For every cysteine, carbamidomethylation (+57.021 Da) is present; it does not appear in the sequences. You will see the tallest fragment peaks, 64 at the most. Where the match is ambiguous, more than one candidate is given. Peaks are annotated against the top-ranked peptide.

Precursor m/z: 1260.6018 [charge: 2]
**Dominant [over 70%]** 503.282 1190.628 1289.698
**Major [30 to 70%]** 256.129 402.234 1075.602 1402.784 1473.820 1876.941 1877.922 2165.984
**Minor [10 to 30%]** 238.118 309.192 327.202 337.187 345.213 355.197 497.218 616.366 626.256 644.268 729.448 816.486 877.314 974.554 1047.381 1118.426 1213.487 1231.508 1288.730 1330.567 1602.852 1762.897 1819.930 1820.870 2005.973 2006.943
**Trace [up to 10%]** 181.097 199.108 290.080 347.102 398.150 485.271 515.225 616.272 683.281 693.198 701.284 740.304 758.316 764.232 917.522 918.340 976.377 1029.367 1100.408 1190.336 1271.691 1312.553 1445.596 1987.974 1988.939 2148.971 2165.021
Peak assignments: [(181.097, "internal-PT-H2O"), (199.108, "internal-PT"), (238.118, "b3-H2O"), (256.129, "b3"), (290.080, "internal-CE"), (327.202, "y3-H2O"), (337.187, "b4-H2O"), (345.213, "y3"), (347.102, "internal-CEG"), (355.197, "b4"), (402.234, "y4"), (485.271, "y5-H2O"), (497.218, "b5-H2O"), (503.282, "y5"), (515.225, "b5"), (616.272, "a6"), (616.366, "y6"), (626.256, "b6-H2O"), (644.268, "b6"), (683.281, "b7-H2O"), (701.284, "b7"), (729.448, "y7"), (740.304, "b8-H2O"), (758.316, "b8"), (816.486, "y8"), (917.522, "y9"), (918.340, "b9"), (974.554, "y10"), (1029.367, "b10-H2O"), (1047.381, "b10"), (1075.602, "y11"), (1100.408, "b11-H2O"), (1118.426, "b11"), (1190.628, "y12"), (1213.487, "b12-H2O"), (1231.508, "b12"), (1271.691, "y13-H2O"), (1289.698, "y13"), (1312.553, "b13-H2O"), (1330.567, "b13"), (1402.784, "y14"), (1445.596, "b14"), (1473.820, "y15"), (1602.852, "y16"), (1762.897, "y17"), (1819.930, "y18"), (1876.941, "y19"), (1987.974, "y20-H2O"), (1988.939, "y20-NH3"), (2005.973, "y20"), (2148.971, "y21-NH3"), (2165.984, "y21")]
Hits:
1) GPTVCEGGCEAIVDTGTSLITGPTK, secure
Formula: C104H174N28O40S2
Theoretical neutral mass: 2519.1884 Da
Error: +0.3 ppm
Cleavages seen: 20 of 24
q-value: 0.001
Protein: Cathepsin D (CTSD, A0A674HIU5)
Specificity: one end was not made by the enzyme
Residues the ladder does not order: G1-T3, P23-K25

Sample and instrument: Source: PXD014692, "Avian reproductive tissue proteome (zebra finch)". The sample derives from Taeniopygia guttata. Sample conditions: run type: fraction series; extract: RIPA buffer protein extract, SDS-PAGE in-gel tryptic digest. Digest: trypsin. Fragmentation: HCD; instrument: Q Exactive.